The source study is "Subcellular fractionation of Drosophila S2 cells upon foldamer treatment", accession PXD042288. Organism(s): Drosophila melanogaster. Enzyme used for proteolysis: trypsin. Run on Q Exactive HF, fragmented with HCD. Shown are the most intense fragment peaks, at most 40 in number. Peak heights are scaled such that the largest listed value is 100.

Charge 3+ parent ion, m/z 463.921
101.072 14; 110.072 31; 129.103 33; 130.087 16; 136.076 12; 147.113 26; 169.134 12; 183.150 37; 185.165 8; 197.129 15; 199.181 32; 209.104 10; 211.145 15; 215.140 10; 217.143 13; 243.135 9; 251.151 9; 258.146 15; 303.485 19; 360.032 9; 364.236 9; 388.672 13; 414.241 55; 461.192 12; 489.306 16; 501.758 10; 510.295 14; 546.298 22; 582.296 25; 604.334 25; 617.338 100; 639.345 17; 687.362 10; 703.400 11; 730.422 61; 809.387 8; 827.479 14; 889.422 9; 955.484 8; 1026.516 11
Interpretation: LLHADHVDTLQK [99%]
Calculated mass: 1388.7412 Da; Explained intensity: 38%; Protein: Karst, isoform E (kst, A8JNJ6); Residues: 2773-2784; Organism: Drosophila melanogaster; Observed mass: 1388.741 Da; Stretches of unproven order: D5-H6, L10-Q11
Annotation:
- 147.113: y1
- 489.306: y4
- 604.334: y5
- 703.400: y6
- 955.484: y8
- 1026.516: y9
- 582.296: y10^2
- 364.236: b3
- 687.362: b6
- 501.758: b9^2
- 129.103: y1-H2O
- 130.087: y1-NH3
- 258.146: y2-NH3
- 199.181: a2
- 461.192: internal HADH
- 101.072: immonium Q
- 110.072: immonium H